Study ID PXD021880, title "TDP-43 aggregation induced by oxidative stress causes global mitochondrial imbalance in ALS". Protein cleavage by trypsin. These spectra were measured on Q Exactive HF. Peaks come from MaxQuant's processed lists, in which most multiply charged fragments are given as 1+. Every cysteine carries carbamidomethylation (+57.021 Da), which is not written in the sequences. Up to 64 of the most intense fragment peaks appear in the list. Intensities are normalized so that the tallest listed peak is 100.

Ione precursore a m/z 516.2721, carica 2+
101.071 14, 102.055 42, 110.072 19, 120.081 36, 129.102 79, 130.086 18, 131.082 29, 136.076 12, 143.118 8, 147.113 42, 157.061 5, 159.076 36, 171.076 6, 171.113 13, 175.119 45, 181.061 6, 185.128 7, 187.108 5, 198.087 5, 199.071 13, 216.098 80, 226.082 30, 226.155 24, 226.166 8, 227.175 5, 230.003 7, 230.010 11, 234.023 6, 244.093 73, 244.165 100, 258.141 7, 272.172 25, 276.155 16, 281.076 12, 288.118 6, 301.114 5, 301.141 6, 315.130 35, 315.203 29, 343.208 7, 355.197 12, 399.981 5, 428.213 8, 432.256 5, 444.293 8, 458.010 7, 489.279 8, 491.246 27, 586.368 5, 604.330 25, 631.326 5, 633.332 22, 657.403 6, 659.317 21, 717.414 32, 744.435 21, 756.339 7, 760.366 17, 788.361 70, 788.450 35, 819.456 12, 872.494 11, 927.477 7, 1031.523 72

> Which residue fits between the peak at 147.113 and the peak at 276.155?
The two peaks differ by 129.042; this matches glutamate (E), residue mass 129.043.

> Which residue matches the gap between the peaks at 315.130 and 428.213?
The interval measures 113.083 and matches leucine or isoleucine (L/I), residue mass 113.084.

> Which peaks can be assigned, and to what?
147.113 → y1
276.155 → y2
491.246 → y4
604.330 → y5
717.414 → y6
788.450 → y7
244.093 → b2
315.130 → b3
428.213 → b4
129.102 → y1-H2O
130.086 → y1-NH3
258.141 → y2-H2O
226.082 → b2-H2O
216.098 → a2
101.071 → imm Q
102.055 → imm E

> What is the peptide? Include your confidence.
NEALISQEK, probability 99%

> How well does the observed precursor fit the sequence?
Theoretical m/z 516.2720; mass error +0.2 ppm.

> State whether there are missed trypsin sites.
There are none.